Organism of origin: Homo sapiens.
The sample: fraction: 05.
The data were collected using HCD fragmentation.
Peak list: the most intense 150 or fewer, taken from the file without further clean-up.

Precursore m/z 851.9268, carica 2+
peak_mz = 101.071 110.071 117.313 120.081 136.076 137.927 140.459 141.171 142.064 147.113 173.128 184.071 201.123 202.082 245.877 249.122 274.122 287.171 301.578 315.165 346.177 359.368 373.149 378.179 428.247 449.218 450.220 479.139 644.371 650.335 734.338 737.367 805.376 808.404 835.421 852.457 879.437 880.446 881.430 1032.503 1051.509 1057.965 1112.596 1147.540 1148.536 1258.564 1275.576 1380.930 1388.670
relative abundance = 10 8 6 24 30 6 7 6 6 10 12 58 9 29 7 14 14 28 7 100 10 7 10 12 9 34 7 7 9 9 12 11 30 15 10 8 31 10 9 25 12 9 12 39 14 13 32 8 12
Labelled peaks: 147.11 y1 +K, 378.18 y3 +C(cam)A, 449.22 y4 +A, 734.34 y7 +DAV, 805.38 y8 +A, 1032.50 y10 +NI, 1147.54 y11 +D, 1275.58 y12 +Q, 1388.67 y13 +L, 202.08 b2 +(carb)-SA, 315.17 b3 +L, 428.25 b4 +L, 201.12 y2-NH3, 1258.56 y12-NH3, 184.07 b2-H2O, 881.43 b8-NH3, 287.17 a3, 101.07 immonium Q, 450.22 y4 M+1, 1148.54 y11 M+1
Assignment: (carb)-SALLQDNIADAVAC(cam)AK
Assignment confidence: firm, 99%
Not ruled out: n/a
Formula: C70H119N21O26S